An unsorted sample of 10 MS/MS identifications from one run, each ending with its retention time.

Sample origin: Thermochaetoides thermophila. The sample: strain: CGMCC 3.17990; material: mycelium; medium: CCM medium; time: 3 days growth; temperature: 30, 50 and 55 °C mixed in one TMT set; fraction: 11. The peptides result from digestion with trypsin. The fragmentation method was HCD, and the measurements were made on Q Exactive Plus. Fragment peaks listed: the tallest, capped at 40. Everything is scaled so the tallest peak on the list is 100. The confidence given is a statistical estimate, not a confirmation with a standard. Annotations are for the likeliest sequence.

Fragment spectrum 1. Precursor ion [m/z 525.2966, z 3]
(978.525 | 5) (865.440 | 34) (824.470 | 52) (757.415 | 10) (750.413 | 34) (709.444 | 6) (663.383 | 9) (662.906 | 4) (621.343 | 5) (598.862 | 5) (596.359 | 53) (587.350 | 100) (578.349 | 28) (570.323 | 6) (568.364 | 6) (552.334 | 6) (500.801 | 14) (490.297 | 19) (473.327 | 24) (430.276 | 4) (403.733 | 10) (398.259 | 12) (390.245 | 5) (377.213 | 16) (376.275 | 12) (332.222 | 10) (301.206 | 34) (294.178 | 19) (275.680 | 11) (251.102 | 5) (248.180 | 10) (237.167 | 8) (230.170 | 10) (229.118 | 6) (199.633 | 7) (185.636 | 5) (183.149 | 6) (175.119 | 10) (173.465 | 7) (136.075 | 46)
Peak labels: 136.075: Y immonium, 175.119: y(1), 229.118: int ID, 230.170: cleaved tag, 294.178: y(5)++, 301.206: b(1), 377.213: y(3), 398.259: b(2), 490.297: y(4), 568.364: a(4), 570.323: y(5)-NH3, 578.349: b(4)-H2O, 587.350: y(5), 596.359: b(4), 709.444: b(5), 750.413: y(6), 824.470: b(6), 865.440: y(7), 978.525: y(8)
ID: [TMT6plex]-APPTIDYPLTTR, 99%
RT (min): 21.7

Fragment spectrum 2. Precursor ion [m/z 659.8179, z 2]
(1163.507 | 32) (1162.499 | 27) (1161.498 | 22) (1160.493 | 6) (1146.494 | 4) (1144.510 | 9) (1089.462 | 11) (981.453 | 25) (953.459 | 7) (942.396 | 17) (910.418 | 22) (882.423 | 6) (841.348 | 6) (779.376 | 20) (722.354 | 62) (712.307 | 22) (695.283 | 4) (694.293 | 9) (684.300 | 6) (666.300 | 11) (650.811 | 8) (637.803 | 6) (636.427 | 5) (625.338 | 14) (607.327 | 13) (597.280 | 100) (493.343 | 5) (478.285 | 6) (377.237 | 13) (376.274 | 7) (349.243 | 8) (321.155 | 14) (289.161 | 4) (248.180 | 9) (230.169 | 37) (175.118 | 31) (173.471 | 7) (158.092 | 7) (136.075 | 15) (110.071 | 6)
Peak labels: 136.075: Y immonium, 158.092: y(1)-NH3, 175.118: y(1), 230.169: cleaved tag, 321.155: y(2)-NH3, 349.243: a(1), 377.237: b(1), 478.285: b(2), 597.280: y(5), 607.327: b(3), 650.811: p-H2O++, 695.283: y(6)-NH3, 712.307: y(6), 722.354: b(4), 779.376: b(5), 841.348: y(7), 882.423: a(6), 910.418: b(6), 942.396: y(8), 953.459: a(7), 981.453: b(7), 1144.510: b(8)
ID: [TMT6plex]-FTEN[Deamidated]GMAYR, 99%
RT (min): 18.6

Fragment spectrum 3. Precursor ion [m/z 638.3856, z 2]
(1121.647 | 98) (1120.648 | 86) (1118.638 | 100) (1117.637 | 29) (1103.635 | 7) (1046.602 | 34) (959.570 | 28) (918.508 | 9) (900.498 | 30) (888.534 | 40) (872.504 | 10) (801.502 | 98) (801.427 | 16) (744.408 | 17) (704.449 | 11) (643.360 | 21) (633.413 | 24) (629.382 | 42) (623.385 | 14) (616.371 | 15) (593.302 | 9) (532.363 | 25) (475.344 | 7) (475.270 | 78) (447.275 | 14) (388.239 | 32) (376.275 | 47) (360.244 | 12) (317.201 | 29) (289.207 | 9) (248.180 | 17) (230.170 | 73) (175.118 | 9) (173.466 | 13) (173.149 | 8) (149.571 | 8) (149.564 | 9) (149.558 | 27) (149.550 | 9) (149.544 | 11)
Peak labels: 230.170: cleaved tag, 289.207: a(1), 317.201: b(1), 360.244: a(2), 376.275: y(1), 388.239: b(2), 447.275: a(3), 475.270: b(3), 475.344: y(2), 532.363: y(3), 629.382: p-H2O++, 633.413: y(4), 643.360: b(5), 704.449: y(5), 744.408: b(6), 801.427: b(7), 801.502: y(6), 872.504: a(8), 888.534: y(7), 900.498: b(8), 959.570: y(8)
ID: [TMT6plex]-SASPATGVK[TMT6plex], 99%
RT (min): 10.6

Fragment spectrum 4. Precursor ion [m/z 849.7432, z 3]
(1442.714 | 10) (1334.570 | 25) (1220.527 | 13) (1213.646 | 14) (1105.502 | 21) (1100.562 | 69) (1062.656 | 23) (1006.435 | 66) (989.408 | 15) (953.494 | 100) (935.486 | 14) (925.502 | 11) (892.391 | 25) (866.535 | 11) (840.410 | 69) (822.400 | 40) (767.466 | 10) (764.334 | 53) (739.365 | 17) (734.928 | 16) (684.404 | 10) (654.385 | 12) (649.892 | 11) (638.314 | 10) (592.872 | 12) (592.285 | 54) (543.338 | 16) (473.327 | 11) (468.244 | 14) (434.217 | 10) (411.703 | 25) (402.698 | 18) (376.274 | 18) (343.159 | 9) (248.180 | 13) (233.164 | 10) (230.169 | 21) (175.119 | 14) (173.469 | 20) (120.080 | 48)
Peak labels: 120.080: F immonium, 175.119: y(1), 230.169: cleaved tag, 343.159: int IND, 434.217: y(3), 592.285: y(5), 638.314: b(3), 739.365: b(4), 764.334: y(7), 822.400: b(5)-H2O, 840.410: b(5), 892.391: y(8), 925.502: a(6), 935.486: b(6)-H2O, 953.494: b(6), 989.408: y(9)-NH3, 1006.435: y(9), 1100.562: b(7), 1105.502: y(10), 1213.646: b(8), 1220.527: y(11), 1334.570: y(12), 1442.714: b(10)
ID: [TMT6plex]-TC[Carbamidomethyl]FTTLFINDVNQGDGTC[Carbamidomethyl]VR, 99%
RT (min): 31.3

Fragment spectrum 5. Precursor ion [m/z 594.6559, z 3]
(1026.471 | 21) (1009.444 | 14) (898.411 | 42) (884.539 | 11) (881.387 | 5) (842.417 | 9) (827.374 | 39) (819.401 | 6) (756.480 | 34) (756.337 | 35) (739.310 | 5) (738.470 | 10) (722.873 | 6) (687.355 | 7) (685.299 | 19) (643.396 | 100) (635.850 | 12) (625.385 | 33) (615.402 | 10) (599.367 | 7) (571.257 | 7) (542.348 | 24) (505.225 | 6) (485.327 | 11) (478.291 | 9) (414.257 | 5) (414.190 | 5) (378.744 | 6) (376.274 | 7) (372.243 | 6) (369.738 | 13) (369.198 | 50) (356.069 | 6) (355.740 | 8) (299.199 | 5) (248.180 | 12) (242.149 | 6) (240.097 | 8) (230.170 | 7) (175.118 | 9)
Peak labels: 175.118: y(1), 230.170: cleaved tag, 242.149: int IQ, 369.198: y(2), 372.243: b(2), 414.190: y(7)++, 485.327: b(3), 505.225: y(9)-NH3++, 542.348: b(4), 571.257: y(4), 615.402: a(5), 625.385: b(5)-H2O, 643.396: b(5), 685.299: y(5), 738.470: b(6)-H2O, 739.310: y(6)-NH3, 756.337: y(6), 756.480: b(6), 827.374: y(7), 881.387: y(8)-NH3, 884.539: b(7), 898.411: y(8), 1009.444: y(9)-NH3, 1026.471: y(9)
ID: [TMT6plex]-AALGTIQAAANSDH[Carbamidomethyl]R, 90%
RT (min): 15.9

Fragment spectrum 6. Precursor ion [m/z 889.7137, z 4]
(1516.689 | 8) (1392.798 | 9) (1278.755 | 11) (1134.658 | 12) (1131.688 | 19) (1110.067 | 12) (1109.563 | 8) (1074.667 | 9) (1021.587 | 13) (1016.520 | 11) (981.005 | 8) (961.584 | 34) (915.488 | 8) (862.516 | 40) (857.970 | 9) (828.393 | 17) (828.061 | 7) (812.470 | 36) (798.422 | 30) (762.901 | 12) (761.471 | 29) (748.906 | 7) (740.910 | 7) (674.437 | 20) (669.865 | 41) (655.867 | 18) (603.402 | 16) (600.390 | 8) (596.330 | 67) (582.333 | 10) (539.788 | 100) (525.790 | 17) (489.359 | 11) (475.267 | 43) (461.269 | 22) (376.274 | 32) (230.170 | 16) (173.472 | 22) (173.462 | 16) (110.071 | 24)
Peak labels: 110.071: H immonium, 230.170: cleaved tag, 376.274: y(1), 475.267: b(7)++, 489.359: y(2), 539.788: b(8)++, 596.330: b(9)++, 600.390: b(4), 603.402: y(3), 669.865: b(10)++, 674.437: y(4), 761.471: y(5), 762.901: b(11)++, 798.422: b(12)++, 812.470: b(6), 828.061: b(21)+++, 828.393: b(21)+++ isotope, 857.970: y(15)++, 862.516: y(6), 915.488: y(16)++, 961.584: y(7), 981.005: y(17)++, 1016.520: y(18)++, 1074.667: y(8), 1109.563: y(19)++, 1110.067: y(19)++ isotope, 1131.688: y(9), 1278.755: y(10), 1392.798: y(11)
ID: [TMT6plex]-ITVGPDHELFWAMN[Deamidated]GAGHNFGIVTSANIK[TMT6plex], 98%
RT (min): 31.5

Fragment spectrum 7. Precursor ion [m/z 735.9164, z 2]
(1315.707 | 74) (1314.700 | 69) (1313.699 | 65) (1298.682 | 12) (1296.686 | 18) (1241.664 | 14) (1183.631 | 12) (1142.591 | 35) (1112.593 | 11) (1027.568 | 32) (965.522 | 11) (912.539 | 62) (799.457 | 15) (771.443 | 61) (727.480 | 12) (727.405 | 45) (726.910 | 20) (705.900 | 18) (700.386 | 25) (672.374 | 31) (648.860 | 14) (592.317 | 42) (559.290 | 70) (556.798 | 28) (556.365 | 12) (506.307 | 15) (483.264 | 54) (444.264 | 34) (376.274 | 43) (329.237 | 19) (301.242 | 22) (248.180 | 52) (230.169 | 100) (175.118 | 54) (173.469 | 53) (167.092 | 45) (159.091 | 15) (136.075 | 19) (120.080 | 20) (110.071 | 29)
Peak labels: 110.071: H immonium, 120.080: F immonium, 175.118: y(1), 230.169: cleaved tag, 301.242: a(1), 329.237: b(1), 444.264: b(2), 483.264: b(6)++, 506.307: y(4), 556.798: b(7)++, 559.290: b(3), 592.317: b(8)++, 648.860: b(9)++, 672.374: b(4), 700.386: y(5), 726.910: p-H2O++, 727.405: p-NH3++, 771.443: b(5), 799.457: y(6), 912.539: y(7), 965.522: b(6), 1027.568: y(8), 1112.593: b(7), 1142.591: y(9), 1183.631: b(8)
ID: [TMT6plex]-VDDLVH[Carbamidomethyl]FALR, 90%
RT (min): 28.5

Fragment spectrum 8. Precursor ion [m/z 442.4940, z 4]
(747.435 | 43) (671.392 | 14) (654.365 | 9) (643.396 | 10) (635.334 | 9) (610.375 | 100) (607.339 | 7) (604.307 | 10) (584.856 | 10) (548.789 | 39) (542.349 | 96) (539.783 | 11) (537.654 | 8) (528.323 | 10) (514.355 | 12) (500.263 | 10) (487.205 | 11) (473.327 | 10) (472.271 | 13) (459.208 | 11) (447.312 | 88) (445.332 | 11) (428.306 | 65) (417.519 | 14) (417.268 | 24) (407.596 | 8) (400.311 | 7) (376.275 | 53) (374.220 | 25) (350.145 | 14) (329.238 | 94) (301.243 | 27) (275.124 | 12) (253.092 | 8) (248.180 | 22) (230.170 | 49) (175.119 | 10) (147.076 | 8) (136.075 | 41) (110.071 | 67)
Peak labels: 110.071: H immonium, 136.075: Y immonium, 230.170: cleaved tag, 253.092: int N[Deamidated]H, 275.124: int HH, 301.243: a(1), 329.238: b(1), 350.145: int PN[Deamidated]H, 374.220: y(4)++, 376.275: y(1), 400.311: a(2), 428.306: b(2), 447.312: y(2), 487.205: int PN[Deamidated]HH, 500.263: y(6)++, 514.355: a(3), 542.349: b(3), 548.789: y(7)++, 604.307: y(8)-H2O++, 610.375: y(3), 643.396: a(4), 654.365: b(4)-NH3, 671.392: b(4), 747.435: y(4)
ID: [TMT6plex]-VVNEPN[Deamidated]HHYAK[TMT6plex], 95%
RT (min): 9.9

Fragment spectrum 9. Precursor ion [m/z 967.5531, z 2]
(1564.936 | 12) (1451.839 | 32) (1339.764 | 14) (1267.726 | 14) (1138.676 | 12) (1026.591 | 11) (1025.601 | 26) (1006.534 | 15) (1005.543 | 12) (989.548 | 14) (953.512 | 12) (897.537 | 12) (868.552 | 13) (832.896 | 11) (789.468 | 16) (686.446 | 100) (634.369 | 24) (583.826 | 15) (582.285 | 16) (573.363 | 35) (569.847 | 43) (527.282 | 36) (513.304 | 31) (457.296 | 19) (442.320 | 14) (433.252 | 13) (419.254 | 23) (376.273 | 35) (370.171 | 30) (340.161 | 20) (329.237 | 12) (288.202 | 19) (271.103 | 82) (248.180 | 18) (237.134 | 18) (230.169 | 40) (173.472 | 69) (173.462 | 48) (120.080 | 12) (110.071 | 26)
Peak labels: 110.071: H immonium, 230.169: cleaved tag, 271.103: y(2), 329.237: b(1), 340.161: int PNQ, 370.171: y(3), 442.320: b(2), 573.363: b(3), 582.285: int PNQLE, 686.446: b(4), 897.537: b(6), 1025.601: b(7), 1138.676: b(8), 1267.726: b(9), 1451.839: b(11), 1564.936: b(12)
ID: [TMT6plex]-VIMLPNQLEALLVHD, 99%
RT (min): 36.1

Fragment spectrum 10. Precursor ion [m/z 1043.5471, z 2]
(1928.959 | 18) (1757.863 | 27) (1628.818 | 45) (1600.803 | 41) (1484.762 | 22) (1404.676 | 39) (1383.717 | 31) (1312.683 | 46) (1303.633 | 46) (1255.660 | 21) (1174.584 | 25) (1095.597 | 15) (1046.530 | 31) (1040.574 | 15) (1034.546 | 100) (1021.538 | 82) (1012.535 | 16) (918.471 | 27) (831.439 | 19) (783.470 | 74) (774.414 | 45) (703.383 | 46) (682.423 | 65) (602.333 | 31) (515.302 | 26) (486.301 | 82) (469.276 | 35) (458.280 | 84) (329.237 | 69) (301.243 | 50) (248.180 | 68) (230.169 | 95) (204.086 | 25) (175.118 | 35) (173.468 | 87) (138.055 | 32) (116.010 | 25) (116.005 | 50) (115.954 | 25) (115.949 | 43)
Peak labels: 175.118: y(1), 230.169: cleaved tag, 301.243: a(1), 329.237: b(1), 458.280: b(2), 469.276: y(4)-NH3, 486.301: y(4), 515.302: b(3), 602.333: b(4), 682.423: y(6), 703.383: b(5), 774.414: b(6), 783.470: y(7), 831.439: b(7), 918.471: b(8), 1034.546: p-H2O++, 1040.574: y(9), 1046.530: b(9), 1174.584: b(10), 1255.660: y(11), 1303.633: b(11), 1312.683: y(12), 1383.717: y(13), 1404.676: b(12), 1484.762: y(14), 1600.803: b(14), 1628.818: y(16), 1757.863: y(17)
ID: [TMT6plex]-VEGSTAGSQQETPVPLTR, 99%
RT (min): 15.9